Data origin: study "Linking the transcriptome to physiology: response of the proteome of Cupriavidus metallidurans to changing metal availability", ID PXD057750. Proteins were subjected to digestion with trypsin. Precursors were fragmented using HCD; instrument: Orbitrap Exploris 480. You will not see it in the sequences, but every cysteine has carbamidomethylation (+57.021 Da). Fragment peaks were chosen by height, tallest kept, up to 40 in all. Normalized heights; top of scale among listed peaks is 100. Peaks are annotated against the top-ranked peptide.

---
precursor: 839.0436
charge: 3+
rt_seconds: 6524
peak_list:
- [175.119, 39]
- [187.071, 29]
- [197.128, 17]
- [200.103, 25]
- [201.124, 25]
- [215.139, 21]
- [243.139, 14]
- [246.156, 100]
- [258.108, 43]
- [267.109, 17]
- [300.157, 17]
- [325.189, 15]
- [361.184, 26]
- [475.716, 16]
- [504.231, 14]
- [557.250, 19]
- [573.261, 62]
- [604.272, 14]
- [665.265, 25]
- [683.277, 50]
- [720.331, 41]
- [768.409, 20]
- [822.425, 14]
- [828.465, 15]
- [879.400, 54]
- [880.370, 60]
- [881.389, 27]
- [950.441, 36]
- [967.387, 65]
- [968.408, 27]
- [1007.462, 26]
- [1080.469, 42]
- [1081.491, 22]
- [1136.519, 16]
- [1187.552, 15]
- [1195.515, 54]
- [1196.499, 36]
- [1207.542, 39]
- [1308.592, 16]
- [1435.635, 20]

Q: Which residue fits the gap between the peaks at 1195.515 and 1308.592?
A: The distance between the peaks is 113.077, which fits the residue mass of leucine or isoleucine (L/I), 113.084.

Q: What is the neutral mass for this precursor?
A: (m/z − 1.00728) × 3 = 2514.109 Da.

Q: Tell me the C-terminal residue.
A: Arginine, R.

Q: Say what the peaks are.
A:
y1+ 175.119
y2+ 246.156
y3+ 361.184
y5+ 573.261
y6+ 720.331
y7+ 880.370
y8+ 967.387
y9+ 1080.469
y10+ 1195.515
y11+ 1308.592
b2+ 267.109
b5+ 683.277
b7+ 879.400
b8+ 950.441
b8++ 475.716
b9+ 1007.462
b9++ 504.231
b10+ 1136.519
b11+ 1207.542
b11++ 604.272
b13+ 1435.635
b5-H2O+ 665.265
GE internal 187.071
PV internal 197.128
LS internal 201.124
AGE internal 258.108
AID internal 300.157
PVAG internal 325.189

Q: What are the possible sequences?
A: HEWETPVAGEAIDLSCFPDDAR
Conf.: 99%